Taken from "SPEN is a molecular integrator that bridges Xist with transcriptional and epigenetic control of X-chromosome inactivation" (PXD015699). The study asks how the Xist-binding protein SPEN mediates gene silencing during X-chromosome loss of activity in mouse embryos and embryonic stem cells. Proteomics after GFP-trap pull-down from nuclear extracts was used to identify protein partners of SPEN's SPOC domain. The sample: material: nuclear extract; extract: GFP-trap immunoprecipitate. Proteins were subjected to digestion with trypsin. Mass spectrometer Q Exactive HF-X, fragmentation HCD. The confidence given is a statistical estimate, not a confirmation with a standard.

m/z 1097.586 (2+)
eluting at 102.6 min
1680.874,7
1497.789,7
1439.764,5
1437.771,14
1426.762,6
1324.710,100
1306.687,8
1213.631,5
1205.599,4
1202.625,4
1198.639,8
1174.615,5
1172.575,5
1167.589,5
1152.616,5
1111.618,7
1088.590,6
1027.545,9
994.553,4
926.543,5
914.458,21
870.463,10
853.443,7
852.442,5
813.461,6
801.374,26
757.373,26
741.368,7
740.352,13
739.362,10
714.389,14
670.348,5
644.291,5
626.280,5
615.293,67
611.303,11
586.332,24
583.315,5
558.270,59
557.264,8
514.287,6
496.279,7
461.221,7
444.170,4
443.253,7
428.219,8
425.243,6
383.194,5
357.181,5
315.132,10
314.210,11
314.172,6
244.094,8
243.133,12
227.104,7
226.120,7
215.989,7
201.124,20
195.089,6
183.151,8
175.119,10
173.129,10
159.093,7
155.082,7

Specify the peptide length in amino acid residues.
A total of 21 residues.

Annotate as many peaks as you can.
ion	m/z
y_13	1324.71
y_7	615.29
y_6	558.27
y_8	801.37
b_7	757.37
y_9	914.46
b_2	201.12
b_7-NH3	740.35
int LE	243.13
b_6-NH3	611.30
b_3	314.21
b_8	870.46
a_2	173.13
b_7-H2O	739.36
int EAN	315.13
y_10	1027.55
int NE	244.09
y_13-H2O	1306.69
W immonium	159.09
y_16	1680.87
b_4	443.25
y_5	461.22
int GP	155.08
b_5-H2O	496.28
b_5	514.29
b_4-H2O	425.24
int LEA	314.17
parent-H2O 2+	1088.59
b_8-H2O	852.44
int EANE	444.17

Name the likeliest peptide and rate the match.
SLLEANEIPSLILWGPPGCGK (99%)